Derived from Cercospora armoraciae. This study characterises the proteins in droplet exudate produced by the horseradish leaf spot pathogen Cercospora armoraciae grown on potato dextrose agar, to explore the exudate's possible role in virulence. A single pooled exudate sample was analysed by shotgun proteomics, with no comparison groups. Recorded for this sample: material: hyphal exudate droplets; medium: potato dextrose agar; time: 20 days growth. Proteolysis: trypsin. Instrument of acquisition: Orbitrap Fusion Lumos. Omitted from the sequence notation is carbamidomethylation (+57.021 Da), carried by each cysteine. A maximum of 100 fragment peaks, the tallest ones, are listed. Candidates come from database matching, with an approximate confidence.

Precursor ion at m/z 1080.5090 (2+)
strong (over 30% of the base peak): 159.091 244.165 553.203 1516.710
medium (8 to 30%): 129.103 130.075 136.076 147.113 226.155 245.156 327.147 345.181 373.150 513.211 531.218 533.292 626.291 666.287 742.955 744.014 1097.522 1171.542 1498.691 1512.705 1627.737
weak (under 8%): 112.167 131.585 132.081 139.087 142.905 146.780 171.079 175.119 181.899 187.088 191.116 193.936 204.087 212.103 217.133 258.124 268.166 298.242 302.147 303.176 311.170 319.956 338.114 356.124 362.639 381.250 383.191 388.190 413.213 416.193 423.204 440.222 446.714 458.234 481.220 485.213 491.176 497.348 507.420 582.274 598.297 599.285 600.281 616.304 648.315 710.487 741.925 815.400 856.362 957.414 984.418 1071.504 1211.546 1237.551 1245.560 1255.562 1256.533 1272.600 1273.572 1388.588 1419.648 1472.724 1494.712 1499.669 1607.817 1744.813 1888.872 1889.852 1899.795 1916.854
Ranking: {"GTWADLPFTTITADDSTTPK + a sodium ion in place of a proton (+21.982 Da) (site open)": 0.90}
From protein: Uncharacterized protein (CB0940_07594, A0A2G5H9G8) | Protein positions: 321-340 | Precursor neutral mass: 2159.003 Da
Matched peaks:
  129.103 y1-H2O
  147.113 y1
  159.091 Imm-W
  226.155 y2-H2O
  244.165 y2
  258.124 int. WA
  327.147 b3-H2O
  373.150 int. WAD
  416.193 b4
  513.211 b5-H2O
  531.218 b5
  533.292 y5
  626.291 b6-H2O
  648.315 y6
  815.400 y15(2+)
  856.362 y8
  957.414 y9
  1071.504 parent-H2O(2+)
  1171.542 y11
  1255.562 y12-NH3
  1272.600 y12
  1419.648 y13
  1498.691 y14-H2O
  1499.669 y14-NH3
  1512.705 b14
  1516.710 y14
  1627.737 b15
  1744.813 y16
  1916.854 b18